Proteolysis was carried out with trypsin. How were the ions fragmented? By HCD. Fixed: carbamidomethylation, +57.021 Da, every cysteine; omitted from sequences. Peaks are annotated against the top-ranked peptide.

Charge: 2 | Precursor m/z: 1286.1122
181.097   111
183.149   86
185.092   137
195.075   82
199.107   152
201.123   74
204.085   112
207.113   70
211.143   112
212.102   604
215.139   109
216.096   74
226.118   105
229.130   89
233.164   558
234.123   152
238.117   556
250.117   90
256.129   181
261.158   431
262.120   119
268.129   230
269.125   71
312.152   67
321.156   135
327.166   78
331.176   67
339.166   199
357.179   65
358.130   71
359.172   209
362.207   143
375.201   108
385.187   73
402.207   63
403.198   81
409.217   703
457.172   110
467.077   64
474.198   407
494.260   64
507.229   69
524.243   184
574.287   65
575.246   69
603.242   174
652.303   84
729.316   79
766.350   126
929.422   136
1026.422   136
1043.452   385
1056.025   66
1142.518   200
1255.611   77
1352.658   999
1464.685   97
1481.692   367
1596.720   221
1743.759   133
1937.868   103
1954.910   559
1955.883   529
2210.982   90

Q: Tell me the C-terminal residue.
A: R = arginine.

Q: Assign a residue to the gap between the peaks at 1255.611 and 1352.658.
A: The distance between the peaks is 97.047, which fits the residue mass of proline (P), 97.053.

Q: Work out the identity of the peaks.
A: 181.097 internal TP-H2O, 183.149 internal PL-CO, 185.092 internal PS, 199.107 internal TP, 211.143 internal PL, 212.102 internal PN, 215.139 internal IT, 233.164 a2, 234.123 internal NF-CO, 238.117 internal PSA-H2O, 256.129 internal PSA, 261.158 b2, 262.120 internal NF, 321.156 y2-NH3, 357.179 internal TPSA, 359.172 internal PNF, 362.207 b3, 409.217 y3, 474.198 internal PNFD, 507.229 y4-NH3, 524.243 y4, 603.242 internal PNFDE, 652.303 y5, 766.350 y6, 929.422 y7, 1026.422 y8-NH3, 1043.452 y8, 1142.518 y9, 1255.611 y10, 1352.658 y11, 1464.685 y12-NH3, 1481.692 y12, 1596.720 y13, 1937.868 y16-NH3, 1954.910 y16

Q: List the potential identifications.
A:
1) FITPSAPNFDEPLVNYNQDAYR - 99%

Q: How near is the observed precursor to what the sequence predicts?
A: Calculation gives m/z 1286.1112, hence an error of +0.8 ppm.

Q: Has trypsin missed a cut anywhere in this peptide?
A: Zero.